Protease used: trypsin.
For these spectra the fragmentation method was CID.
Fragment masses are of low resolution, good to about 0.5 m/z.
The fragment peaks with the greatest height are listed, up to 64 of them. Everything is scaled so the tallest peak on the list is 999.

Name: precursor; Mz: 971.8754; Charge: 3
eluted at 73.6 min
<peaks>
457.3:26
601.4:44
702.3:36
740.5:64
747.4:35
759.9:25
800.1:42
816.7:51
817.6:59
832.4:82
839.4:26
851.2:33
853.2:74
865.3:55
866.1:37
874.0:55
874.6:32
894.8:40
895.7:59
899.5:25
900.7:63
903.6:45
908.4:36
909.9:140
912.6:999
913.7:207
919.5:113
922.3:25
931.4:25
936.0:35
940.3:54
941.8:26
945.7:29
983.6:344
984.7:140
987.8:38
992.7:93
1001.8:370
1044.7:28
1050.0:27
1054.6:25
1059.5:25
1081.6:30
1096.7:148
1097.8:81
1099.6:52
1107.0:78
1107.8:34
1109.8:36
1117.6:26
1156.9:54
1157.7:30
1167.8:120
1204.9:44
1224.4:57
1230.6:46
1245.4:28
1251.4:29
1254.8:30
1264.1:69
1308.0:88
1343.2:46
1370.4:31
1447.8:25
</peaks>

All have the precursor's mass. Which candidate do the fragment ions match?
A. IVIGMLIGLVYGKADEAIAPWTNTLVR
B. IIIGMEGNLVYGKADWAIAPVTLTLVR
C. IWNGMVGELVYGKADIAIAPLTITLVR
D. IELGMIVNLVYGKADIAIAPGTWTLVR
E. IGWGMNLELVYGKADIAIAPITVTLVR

IWNGMVGELVYGKADIAIAPLTITLVR (C). In terms of matched b and y ions, the counts are 5 for A, 7 for B, 21 for C, 9 for D and 3 for E.

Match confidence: 99%
Peak annotations:
- 601.4: y5
- 912.6: y8
- 983.6: y9
- 1096.7: y10
- 1167.8: y11
- 1308.0: y25(2+)
- 1099.6: b10
- 1447.8: b13
- 759.9: b14(2+)
- 874.0: b16(2+)
- 909.9: b17(2+)
- 1001.8: b19(2+)
- 1050.0: b20(2+)
- 1370.4: b26(2+)
- 1081.6: b10-18
- 992.7: b19-18(2+)
- 913.7: y8 isotope
- 984.7: y9 isotope
- 1097.8: y10 isotope